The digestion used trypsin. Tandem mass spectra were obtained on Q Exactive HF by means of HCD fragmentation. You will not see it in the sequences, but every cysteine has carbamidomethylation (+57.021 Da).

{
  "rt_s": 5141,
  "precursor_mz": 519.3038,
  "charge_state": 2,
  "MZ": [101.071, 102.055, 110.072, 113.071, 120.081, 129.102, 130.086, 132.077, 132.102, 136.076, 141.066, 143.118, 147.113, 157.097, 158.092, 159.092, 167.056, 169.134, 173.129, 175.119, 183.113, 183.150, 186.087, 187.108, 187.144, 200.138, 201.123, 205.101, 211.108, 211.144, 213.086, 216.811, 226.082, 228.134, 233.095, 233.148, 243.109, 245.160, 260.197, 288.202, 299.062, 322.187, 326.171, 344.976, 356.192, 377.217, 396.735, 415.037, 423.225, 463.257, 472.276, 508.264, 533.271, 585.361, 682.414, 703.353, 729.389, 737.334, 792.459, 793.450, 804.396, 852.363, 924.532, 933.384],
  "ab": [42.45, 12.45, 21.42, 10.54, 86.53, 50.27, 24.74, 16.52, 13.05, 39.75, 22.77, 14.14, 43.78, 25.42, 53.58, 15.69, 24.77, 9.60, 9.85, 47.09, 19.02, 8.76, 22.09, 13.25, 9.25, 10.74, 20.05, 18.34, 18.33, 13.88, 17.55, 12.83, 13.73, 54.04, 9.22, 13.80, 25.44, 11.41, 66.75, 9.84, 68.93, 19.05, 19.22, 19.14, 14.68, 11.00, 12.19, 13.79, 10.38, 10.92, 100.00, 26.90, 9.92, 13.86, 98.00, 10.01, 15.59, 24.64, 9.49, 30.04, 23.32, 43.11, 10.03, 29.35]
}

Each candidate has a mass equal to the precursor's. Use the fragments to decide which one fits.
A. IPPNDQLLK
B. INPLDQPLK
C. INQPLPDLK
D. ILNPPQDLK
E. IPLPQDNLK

Which one? C, INQPLPDLK. b and y ions matched to peaks: 4 for A, 4 for B, 7 for C, 3 for D and 4 for E.

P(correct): 0.99
Ions assigned: 147.113 [y1], 260.197 [y2], 472.276 [y4], 585.361 [y5], 682.414 [y6], 228.134 [b2], 356.192 [b3], 129.102 [y1-H2O], 130.086 [y1-NH3], 792.459 [y7-H2O], 793.450 [y7-NH3], 396.735 [y7-H2O++], 211.108 [b2-NH3], 200.138 [a2], 326.171 [internal LPD], 423.225 [internal PLPD], 101.071 [immonium Q]